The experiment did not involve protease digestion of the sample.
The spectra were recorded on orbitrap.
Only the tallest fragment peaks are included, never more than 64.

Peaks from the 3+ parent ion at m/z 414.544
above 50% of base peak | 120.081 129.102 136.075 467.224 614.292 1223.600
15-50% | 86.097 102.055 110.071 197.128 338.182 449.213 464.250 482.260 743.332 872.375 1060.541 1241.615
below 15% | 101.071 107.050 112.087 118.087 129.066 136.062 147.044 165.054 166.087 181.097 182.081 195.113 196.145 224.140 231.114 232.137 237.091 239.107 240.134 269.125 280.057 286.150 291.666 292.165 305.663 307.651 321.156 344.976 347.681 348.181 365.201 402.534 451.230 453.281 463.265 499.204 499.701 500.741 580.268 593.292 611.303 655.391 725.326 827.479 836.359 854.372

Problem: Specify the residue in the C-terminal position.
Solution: Tyrosine [Y].

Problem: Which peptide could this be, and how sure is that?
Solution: QLKEEFERY
Match probability: 99%

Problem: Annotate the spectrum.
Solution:
* 86.097 = immonium L/I
* 101.071 = a1
* 102.055 = immonium E
* 112.087 = immonium R-NH3
* 120.081 = immonium F
* 136.075 = immonium Y
* 182.081 = y1
* 224.140 = b2-H2O
* 286.150 = internal ER
* 305.663 = b5-H2O^2
* 307.651 = y4^2
* 321.156 = y2-NH3
* 338.182 = y2
* 449.213 = y3-H2O
* 467.224 = y3
* 482.260 = b4-NH3
* 500.741 = y7^2
* 611.303 = b5-NH3
* 614.292 = y4
* 725.326 = y5-H2O
* 743.332 = y5
* 854.372 = y6-H2O
* 872.375 = y6
* 1060.541 = b8
* 1241.615 = p

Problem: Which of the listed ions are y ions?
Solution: y1, y2, y3, y4, y5, y6 and y7.

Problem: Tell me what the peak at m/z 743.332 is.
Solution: m/z 743.332 is due to y5, that is, the last 5 residues (EFERY), charge 1+.